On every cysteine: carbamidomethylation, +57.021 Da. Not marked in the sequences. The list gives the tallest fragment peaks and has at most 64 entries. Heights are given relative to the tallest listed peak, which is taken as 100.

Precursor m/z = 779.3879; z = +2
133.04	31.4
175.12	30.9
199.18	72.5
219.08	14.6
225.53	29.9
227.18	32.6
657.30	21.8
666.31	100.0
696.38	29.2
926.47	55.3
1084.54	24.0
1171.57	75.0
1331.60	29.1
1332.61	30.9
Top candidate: LICSGTTEHAEAIR [90%]
PTMs: only the fixed ones
Formula: C64H108N20O23S
Theoretical neutral mass: 1556.7617 Da
Mass error: -0.3 ppm
Intensity explained: 92%
Measured neutral mass: 1556.761 Da
Order not shown by the fragments: G5-T6, T7-E8, H9-I13
What each peak is: {"Imm-C(cam)": 133.04, "y1": 175.12, "a2": 199.18, "b2": 227.18, "y12-H2O²⁺": 657.30, "y12²⁺": 666.31, "y6": 696.38, "y8": 926.47, "y10": 1084.54, "y11": 1171.57, "y12": 1331.60, "y12 isotope": 1332.61}

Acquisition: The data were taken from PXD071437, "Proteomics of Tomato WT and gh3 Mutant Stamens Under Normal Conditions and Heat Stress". The origin of the sample is Solanum lycopersicum. The sample: strain: Micro-Tom; material: stamens from 10 mm floral buds. Enzyme: trypsin. Spectra were acquired on Q Exactive.